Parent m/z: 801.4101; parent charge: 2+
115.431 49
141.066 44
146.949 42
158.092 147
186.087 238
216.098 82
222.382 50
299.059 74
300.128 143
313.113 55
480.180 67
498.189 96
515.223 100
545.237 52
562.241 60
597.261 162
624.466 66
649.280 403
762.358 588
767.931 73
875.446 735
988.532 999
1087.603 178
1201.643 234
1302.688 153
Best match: NANTNVIILSS(+27.99)NGEK
Estimated probability: 70%
Next best: NANTNVIILS(+27.99)SNGEK (prob. 10%); something unlisted (prob. 20%)
Too few site-determining ions to place the modification firmly.
Taxon: Flavobacterium johnsoniae
Observed mass: 1600.806 Da
Interpreted peaks for the leading candidate: 988.53 = y9, 875.45 = y8, 762.36 = y7, 649.28 = y6, 186.09 = b2, 1201.64 = y11, 1087.60 = y10, 597.26 = b6-NH3, 1302.69 = y12, 158.09 = a2, 300.13 = b3, 515.22 = b5, 498.19 = b5-NH3, 216.10 = internal-NT, 562.24 = y5

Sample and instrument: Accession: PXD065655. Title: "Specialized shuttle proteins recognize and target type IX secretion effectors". Source organism: Flavobacterium johnsoniae. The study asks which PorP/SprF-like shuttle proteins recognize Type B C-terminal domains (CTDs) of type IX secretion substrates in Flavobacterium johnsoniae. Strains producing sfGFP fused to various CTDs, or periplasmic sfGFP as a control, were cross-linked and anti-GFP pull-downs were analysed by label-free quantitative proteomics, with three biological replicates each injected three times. Sample conditions: strain: CJ1827 (streptomycin-resistant derivative of ATCC 17061); material: cell lysate; medium: Casitone Yeast Extract (CYE); extract: anti-GFP co-immunoprecipitation after DSSO cross-linking. The sample was digested using trypsin. Data were collected on Q Exactive Plus. Fragments with a clear isotope pattern were recalculated as singly charged ions.